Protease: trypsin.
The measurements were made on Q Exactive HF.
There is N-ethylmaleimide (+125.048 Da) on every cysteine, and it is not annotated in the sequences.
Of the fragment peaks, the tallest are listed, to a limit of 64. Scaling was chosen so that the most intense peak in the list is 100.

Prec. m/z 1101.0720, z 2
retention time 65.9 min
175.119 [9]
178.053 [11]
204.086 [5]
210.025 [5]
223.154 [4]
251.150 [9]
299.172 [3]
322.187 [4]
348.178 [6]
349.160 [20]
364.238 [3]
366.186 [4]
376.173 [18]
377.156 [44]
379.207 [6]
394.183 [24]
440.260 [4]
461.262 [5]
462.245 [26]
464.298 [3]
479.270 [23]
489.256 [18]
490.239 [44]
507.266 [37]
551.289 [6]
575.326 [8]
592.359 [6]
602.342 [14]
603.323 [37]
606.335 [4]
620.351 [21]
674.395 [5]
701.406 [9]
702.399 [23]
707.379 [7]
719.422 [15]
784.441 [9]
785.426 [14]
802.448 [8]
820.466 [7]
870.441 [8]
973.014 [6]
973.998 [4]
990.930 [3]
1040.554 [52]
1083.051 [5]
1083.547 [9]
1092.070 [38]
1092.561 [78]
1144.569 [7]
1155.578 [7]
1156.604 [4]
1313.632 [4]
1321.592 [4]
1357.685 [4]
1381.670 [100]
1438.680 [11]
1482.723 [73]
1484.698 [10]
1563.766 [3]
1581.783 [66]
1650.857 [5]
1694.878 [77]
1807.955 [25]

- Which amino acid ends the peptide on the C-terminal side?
  The residue is arginine (R).

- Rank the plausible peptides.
    QGAHIIVTPEDGIYGVQFTR	99%

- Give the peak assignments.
  y12 1381.670 | precursor-NH3^2+ 1092.561 | y15 1694.878 | y13 1482.723 | y14 1581.783 | y9 1040.554 | b5-NH3 490.239 | b4-NH3 377.156 | precursor-H2O^2+ 1092.070 | b5 507.266 | b6-NH3 603.323 | y16 1807.955 | b4 394.183 | a5 479.270 | b7-NH3 702.399 | b6 620.351 | b5-H2O 489.256 | b4-H2O 376.173 | b7 719.422 | b6-H2O 602.342 | y1 175.119 | b7-H2O 701.406 | int(HI) 251.150 | b8-H2O 802.448 | y7 870.441 | y6 707.379 | y10 1155.578 | b8 820.466 | b11-NH3 1144.569 | y17^2+ 973.014 | int(GAHI) 379.207 | y4 551.289 | a6 592.359 | b16 1650.857 | int(HI-CO) 223.154 | int(AHI) 322.187 | a4 366.186 | y14-H2O 1563.766